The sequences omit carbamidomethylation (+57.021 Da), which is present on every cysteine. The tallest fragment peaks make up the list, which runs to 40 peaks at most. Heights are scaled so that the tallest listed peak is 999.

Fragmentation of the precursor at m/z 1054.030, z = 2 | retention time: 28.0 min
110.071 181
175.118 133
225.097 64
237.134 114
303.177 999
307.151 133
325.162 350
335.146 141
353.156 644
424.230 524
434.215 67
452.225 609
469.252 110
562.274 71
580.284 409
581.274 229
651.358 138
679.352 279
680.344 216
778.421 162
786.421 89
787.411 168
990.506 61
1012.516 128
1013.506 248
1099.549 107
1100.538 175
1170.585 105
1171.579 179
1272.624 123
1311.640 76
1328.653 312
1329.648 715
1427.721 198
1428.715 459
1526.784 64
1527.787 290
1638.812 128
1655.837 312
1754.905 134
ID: AGSHVQVVGTASPEGGAALN(+0.98)QR
How sure: 95%
Next best: -
Modified residues: deamidation on N20
Elemental formula: C87H143N29O32
Calculated mass: 2106.0454 Da
Bond coverage: 12 of 21
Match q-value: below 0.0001
Peak identities: 175.118 is y1; 303.177 is y2; 787.411 is y8; 1013.506 is y10; 1100.538 is y11; 1171.579 is y12; 1272.624 is y13; 1329.648 is y14; 1428.715 is y15; 1527.787 is y16; 1655.837 is y17; 1754.905 is y18; 353.156 is b4; 452.225 is b5; 580.284 is b6; 679.352 is b7; 778.421 is b8; 1311.640 is y14-H2O; 1638.812 is y17-NH3; 335.146 is b4-H2O; 434.215 is b5-H2O; 562.274 is b6-H2O; 990.506 is b11-NH3; 680.344 is b15-H2O++; 325.162 is a4; 424.230 is a5; 651.358 is a7; 225.097 is int(SH); 237.134 is int(HV); 110.071 is imm(H)

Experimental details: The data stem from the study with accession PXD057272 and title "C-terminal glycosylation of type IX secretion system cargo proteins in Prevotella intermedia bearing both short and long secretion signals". The sample derives from Prevotella intermedia ATCC 25611 = DSM 20706. Recorded for this sample: strain: ATCC 25611; medium: brain-heart infusion and tryptic soy broth with hemin, vitamin K and cysteine; time: 24 h growth. Proteins were digested with trypsin. For these measurements the instrument was Orbitrap Fusion Lumos.